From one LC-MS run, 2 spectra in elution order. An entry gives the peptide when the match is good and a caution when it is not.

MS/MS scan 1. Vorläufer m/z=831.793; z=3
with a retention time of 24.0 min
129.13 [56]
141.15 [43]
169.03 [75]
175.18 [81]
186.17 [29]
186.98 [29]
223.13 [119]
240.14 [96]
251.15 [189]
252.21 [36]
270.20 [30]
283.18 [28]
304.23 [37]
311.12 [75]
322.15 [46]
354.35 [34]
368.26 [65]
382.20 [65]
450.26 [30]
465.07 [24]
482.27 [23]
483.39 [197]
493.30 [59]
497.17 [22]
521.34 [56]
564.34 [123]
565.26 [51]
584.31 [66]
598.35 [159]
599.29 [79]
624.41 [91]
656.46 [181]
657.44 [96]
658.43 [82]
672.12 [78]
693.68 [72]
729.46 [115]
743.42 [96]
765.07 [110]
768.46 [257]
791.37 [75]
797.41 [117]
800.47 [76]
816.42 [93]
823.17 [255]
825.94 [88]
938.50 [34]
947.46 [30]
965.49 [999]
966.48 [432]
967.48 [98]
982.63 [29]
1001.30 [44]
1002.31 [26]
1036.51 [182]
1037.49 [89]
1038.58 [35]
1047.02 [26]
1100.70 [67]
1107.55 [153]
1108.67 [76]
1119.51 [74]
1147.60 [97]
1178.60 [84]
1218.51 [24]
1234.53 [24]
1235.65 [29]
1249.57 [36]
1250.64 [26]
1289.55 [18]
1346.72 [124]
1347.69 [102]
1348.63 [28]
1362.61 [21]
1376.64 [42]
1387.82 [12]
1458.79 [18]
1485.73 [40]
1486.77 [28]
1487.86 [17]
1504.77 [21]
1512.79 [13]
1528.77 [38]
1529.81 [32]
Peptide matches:
  HLAKAPAK[Carbamyl]ESAPAAAAPAAQPALAAR, probability 0.60
  HLAK[Carbamyl]APAKESAPAAAAPAAQPALAAR, probability 0.30
Neutral mass: 2492.357 Da
Identified fragments, assuming the first:
  175.18 y(1)
  598.35 y(6)
  797.41 y(8)
  965.49 y(10)
  483.39 y(10)^2
  1036.51 y(11)
  1107.55 y(12)
  1249.57 y(14)
  1346.72 y(15)
  1504.77 y(17)
  938.50 y(20)^2
  251.15 b(2)
  322.15 b(3)
  450.26 b(4)
  521.34 b(5)
  1147.60 b(11)
  729.46 b(15)^2
  1528.77 b(16)
  765.07 b(16)^2
  947.46 y(10)-18
  304.23 b(3)-18
  223.13 a(2)
  493.30 a(5)
  1178.60 y(13) or y(25)^2
  825.94 precursor-18^3
  599.29 y(6) M+1
  966.48 y(10) M+1
  1037.49 y(11) M+1
  1108.67 y(12) M+1
  1250.64 y(14) M+1
  1347.69 y(15) M+1
  1529.81 b(16) M+1

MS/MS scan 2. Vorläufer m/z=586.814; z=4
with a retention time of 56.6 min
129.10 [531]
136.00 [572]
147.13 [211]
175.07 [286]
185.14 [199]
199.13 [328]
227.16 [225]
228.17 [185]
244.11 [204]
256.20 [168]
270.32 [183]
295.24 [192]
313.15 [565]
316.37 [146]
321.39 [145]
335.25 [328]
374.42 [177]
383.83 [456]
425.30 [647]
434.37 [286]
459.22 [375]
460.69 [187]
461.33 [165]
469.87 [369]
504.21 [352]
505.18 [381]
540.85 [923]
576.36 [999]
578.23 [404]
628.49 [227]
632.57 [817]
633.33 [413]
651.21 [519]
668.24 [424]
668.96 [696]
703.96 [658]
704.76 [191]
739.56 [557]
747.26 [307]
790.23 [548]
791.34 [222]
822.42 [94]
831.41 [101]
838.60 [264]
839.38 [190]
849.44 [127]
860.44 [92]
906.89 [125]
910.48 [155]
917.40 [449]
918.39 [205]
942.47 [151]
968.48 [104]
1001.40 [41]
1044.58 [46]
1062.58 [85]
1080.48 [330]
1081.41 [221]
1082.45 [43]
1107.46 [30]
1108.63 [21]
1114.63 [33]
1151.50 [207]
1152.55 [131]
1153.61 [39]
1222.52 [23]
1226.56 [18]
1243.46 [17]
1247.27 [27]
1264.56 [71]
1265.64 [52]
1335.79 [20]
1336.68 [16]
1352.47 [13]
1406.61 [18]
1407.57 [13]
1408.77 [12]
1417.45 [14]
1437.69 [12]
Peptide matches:
  [Carbamyl]-RIINEPTAAALAYGLDKGTGNR, probability 0.80
Neutral mass: 2343.227 Da
Identified fragments:
  175.07 y(1)
  504.21 y(5)
  747.26 y(7)
  374.42 y(7)^2
  860.44 y(8)
  917.40 y(9)
  459.22 y(9)^2
  1151.50 y(11)
  576.36 y(11)^2
  668.24 y(13)^2
  1406.61 y(14)
  703.96 y(14)^2
  739.56 y(15)^2
  790.23 y(16)^2
  838.60 y(17)^2
  313.15 b(2)
  335.25 b(5)^2
  383.83 b(6)^2
  434.37 b(7)^2
  505.18 b(9)^2
  849.44 b(7)-18
  910.48 a(8)
  469.87 b(8)^2 or y(14)^3
  540.85 b(10)^2 or y(10)^2
  632.57 y(12)^2 or b(12)^2
  1062.58 b(10)-18 or y(10)-18
  1080.48 y(10) or b(10)
  136.00 immonium Y
  918.39 y(9) M+1
  1152.55 y(11) M+1
  1407.57 y(14) M+1

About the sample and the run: The peptides result from digestion with trypsin. Instrument = Orbitrap Fusion; fragmentation = HCD. Fragments were measured at unit resolution, so match them within 0.5 m/z.